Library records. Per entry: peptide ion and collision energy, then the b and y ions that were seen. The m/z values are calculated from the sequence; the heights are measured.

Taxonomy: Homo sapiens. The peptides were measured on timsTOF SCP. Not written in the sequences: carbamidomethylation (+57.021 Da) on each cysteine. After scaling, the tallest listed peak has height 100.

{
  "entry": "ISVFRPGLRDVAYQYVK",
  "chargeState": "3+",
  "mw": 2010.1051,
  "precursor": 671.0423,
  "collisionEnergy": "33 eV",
  "peak_list": [[656.38, 100, "b12²⁺"], [870.47, 80, "y7"], [933.01, 68, "b16²⁺"], [627.85, 67, "y10²⁺"], [700.37, 66, "y5"], [737.91, 63, "b13²⁺"], [537.30, 60, "y4"], [513.81, 58, "b9²⁺"], [246.18, 56, "y2"], [447.26, 51, "b4"], [883.47, 49, "b15²⁺"], [704.88, 46, "y12²⁺"], [409.24, 44, "y3"], [603.36, 44, "b5"], [771.40, 43, "y6"], [801.94, 43, "b14²⁺"], [856.47, 33, "y14²⁺"], [757.44, 33, "b7"], [870.52, 6, "b8"]]
}

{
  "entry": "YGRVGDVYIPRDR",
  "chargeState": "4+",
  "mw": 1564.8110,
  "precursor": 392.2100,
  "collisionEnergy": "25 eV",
  "peak_list": [[459.76, 100, "y7²⁺"], [648.31, 94, "b6"], [543.30, 84, "y4"], [595.32, 76, "y10²⁺"], [545.79, 72, "y9²⁺"], [410.23, 65, "y6²⁺"], [374.19, 61, "b7²⁺"], [918.52, 55, "y7"], [377.19, 51, "b3"], [747.38, 47, "b7"], [656.38, 46, "y5"]]
}

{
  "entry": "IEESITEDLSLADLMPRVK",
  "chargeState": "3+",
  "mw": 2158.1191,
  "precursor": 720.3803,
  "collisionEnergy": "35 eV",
  "peak_list": [[621.87, 100, "y11²⁺"], [794.42, 79, "y14²⁺"], [572.29, 49, "b5"], [673.34, 49, "b6"], [499.34, 42, "y4"], [1357.75, 33, "y12"], [1587.84, 7, "y14"]]
}

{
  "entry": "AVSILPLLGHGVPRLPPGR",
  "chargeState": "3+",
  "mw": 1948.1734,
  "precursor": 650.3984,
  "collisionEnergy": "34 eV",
  "peak_list": [[446.28, 100, "y8²⁺"], [891.55, 95, "y8"], [571.83, 91, "y11²⁺"], [484.31, 81, "b5"], [733.44, 72, "y14²⁺"], [258.14, 68, "b3"], [890.04, 63, "y17²⁺"]]
}

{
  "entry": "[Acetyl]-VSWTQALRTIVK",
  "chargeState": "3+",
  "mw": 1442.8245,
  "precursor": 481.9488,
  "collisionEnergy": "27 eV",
  "peak_list": [[515.32, 100, "y9²⁺"], [400.77, 68, "y7²⁺"], [800.54, 65, "y7"], [492.77, 63, "b8²⁺"], [229.12, 58, "b2"], [464.80, 48, "y8²⁺"], [616.41, 16, "y5"]]
}

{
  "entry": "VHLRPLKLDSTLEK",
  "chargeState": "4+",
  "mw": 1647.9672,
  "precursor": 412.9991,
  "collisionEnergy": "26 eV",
  "peak_list": [[630.87, 100, "b11²⁺"], [933.53, 81, "y8"], [253.66, 80, "b4²⁺"], [572.33, 74, "y10²⁺"], [692.35, 66, "y6"], [358.73, 63, "b6²⁺"], [506.32, 62, "b4"], [389.24, 60, "y3"], [237.13, 57, "b2"], [479.32, 54, "b8²⁺"], [467.27, 49, "y8²⁺"], [577.32, 46, "y5"], [805.43, 44, "y7"], [490.29, 30, "y4"]]
}

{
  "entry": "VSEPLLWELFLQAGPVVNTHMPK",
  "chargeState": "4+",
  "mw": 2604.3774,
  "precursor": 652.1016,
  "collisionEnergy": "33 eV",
  "peak_list": [[639.37, 100, "b6"], [639.83, 89, "y12²⁺"], [511.78, 81, "y9²⁺"], [575.81, 74, "y11²⁺"], [512.26, 70, "y4"], [375.21, 68, "y3"], [696.38, 62, "y13²⁺"], [364.18, 58, "y6²⁺"], [954.49, 48, "b8"], [825.45, 45, "b7"], [540.29, 39, "y10²⁺"], [826.42, 39, "y7"], [613.31, 34, "y5"], [1022.55, 34, "y9"], [769.91, 33, "y14²⁺"], [1079.57, 27, "y10"], [1253.66, 6, "y22²⁺"]]
}

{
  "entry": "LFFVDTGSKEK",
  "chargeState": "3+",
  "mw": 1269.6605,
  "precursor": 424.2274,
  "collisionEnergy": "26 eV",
  "peak_list": [[548.30, 100, "y5"], [649.35, 60, "y6"], [764.38, 48, "y7"], [491.28, 38, "y4"], [863.45, 38, "y8"], [1010.52, 34, "y9"], [404.25, 21, "y3"], [432.23, 20, "y8²⁺"]]
}

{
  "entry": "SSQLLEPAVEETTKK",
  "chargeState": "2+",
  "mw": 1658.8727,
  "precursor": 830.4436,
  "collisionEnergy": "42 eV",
  "peak_list": [[303.13, 100, "b3"], [416.21, 81, "b4"], [834.46, 61, "y7"], [658.34, 59, "b6"], [1002.55, 58, "y9"], [376.26, 38, "y3"], [606.35, 37, "y5"], [1131.59, 37, "y10"], [477.30, 33, "y4"], [735.39, 33, "y6"], [529.30, 30, "b5"], [1244.67, 22, "y11"], [925.50, 20, "b9"], [905.49, 16, "y8"]]
}

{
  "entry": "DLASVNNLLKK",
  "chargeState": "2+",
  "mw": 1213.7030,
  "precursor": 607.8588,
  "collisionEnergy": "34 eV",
  "peak_list": [[827.43, 100, "b8"], [275.21, 89, "y2"], [388.29, 89, "y3"], [300.16, 68, "b3"], [828.53, 67, "y7"], [915.56, 64, "y8"], [729.46, 54, "y6"], [986.60, 53, "y9"], [229.12, 51, "b2"], [387.19, 47, "b4"], [501.38, 40, "y4"], [615.42, 30, "y5"], [714.34, 22, "b7"]]
}

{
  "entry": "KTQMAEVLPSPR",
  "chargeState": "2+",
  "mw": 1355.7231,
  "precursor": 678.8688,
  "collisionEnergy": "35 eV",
  "peak_list": [[797.45, 100, "y7"], [456.26, 83, "y4"], [668.41, 77, "y6"], [788.40, 72, "b7"], [1127.59, 30, "y10"]]
}

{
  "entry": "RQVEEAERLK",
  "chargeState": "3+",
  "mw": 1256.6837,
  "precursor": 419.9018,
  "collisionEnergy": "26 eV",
  "peak_list": [[616.38, 100, "y5"], [384.24, 89, "b3"], [513.28, 59, "b4"], [745.42, 43, "y6"], [545.34, 32, "y4"], [642.32, 31, "b5"], [499.75, 29, "b8²⁺"], [416.30, 28, "y3"], [260.20, 26, "y2"], [285.17, 26, "b2"], [556.30, 20, "b9²⁺"], [713.36, 18, "b6"], [874.46, 17, "y7"], [273.17, 17, "y4²⁺"], [308.69, 16, "y5²⁺"], [357.18, 15, "b6²⁺"], [487.27, 13, "y8²⁺"], [373.21, 10, "y6²⁺"], [437.74, 10, "y7²⁺"], [973.53, 9, "y8"], [842.40, 7, "b7"], [1101.59, 5, "y9"]]
}

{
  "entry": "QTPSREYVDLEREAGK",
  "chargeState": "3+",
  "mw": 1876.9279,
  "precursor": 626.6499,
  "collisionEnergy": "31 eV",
  "peak_list": [[401.72, 100, "y7²⁺"], [590.30, 86, "y10²⁺"], [508.77, 63, "y9²⁺"], [431.71, 60, "b7²⁺"], [824.92, 58, "y14²⁺"], [917.47, 56, "y8"], [689.36, 47, "y6"], [875.44, 46, "y15²⁺"], [459.24, 20, "y8²⁺"], [961.47, 13, "b8"]]
}